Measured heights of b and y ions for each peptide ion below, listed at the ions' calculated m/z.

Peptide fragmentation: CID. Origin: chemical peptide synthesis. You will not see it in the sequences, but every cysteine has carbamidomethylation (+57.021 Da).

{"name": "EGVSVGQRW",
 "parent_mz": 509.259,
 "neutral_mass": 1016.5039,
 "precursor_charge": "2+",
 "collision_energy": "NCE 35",
 "mzs": [546.278,732.379,416.227,645.347,361.198,472.240,205.097,489.257,407.214,813.421,187.071,366.693,529.262,286.140,373.172,444.738,831.447],
 "intensities": [100,26,19,16,11,9,8,7,6,6,5,5,5,4,3,3,2],
 "assignment": ["y4","y6","y7^2","y5","y2","b5","y1","y3","b8^2","b8","b2","y6^2","b6","b3","b4","y8^2","y7"]}

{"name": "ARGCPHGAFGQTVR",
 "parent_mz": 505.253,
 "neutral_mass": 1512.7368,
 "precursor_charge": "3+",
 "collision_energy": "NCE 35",
 "mzs": [835.442,404.188,368.669,707.383,340.158,560.315,620.786,477.722,445.198,778.421,354.195,679.309,486.754,535.281,542.250,643.807,175.119,274.187,570.262,670.320,375.235,271.629,223.102,389.714,807.368,228.146,285.167,418.225,736.331,972.501,280.661],
 "intensities": [100,87,70,68,55,51,49,41,33,31,25,13,10,9,9,9,8,8,8,8,7,4,3,3,3,2,2,2,2,2,1],
 "assignment": ["y8","b8^2","b7^2","y6","b6^2","y5","b12^2","b9^2","b4","y7","y6^2","b6","y9^2","y10^2","b5","y12^2","y1","y2","b11^2","b13^2","y3","b5^2","b4^2","y7^2","b8","b2","b3","y8^2","b7","y9","y5^2"]}

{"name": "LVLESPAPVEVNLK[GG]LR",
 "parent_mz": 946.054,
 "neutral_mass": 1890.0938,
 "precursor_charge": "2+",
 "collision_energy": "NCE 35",
 "mzs": [1349.790,1181.700,718.915,675.399,839.978,1436.822,591.354,757.468,985.579,710.408,856.536,889.512,1252.737,530.341,542.318,783.436,1716.990,643.425,906.529,455.286,626.872,1134.641,1565.865,326.244,639.371,858.998,1035.572,1084.647,1361.767,1603.905,288.203,542.827,1678.949,807.461,1248.683],
 "intensities": [100,75,39,34,23,23,19,19,19,18,15,12,11,9,8,7,7,6,5,4,4,4,4,3,3,3,3,3,3,3,2,2,2,1,1],
 "assignment": ["y11","y9","y12^2","y11^2","y14^2","y12","y9^2","y5","y7","b7","y6","y15^2","y10","y3","b5","y13^2","b15","y4","b9","b4","y10^2","b11","y13","b3","b6","b15^2","b10","y8","b13","b14","y2","y8^2","y14","b8","b12"]}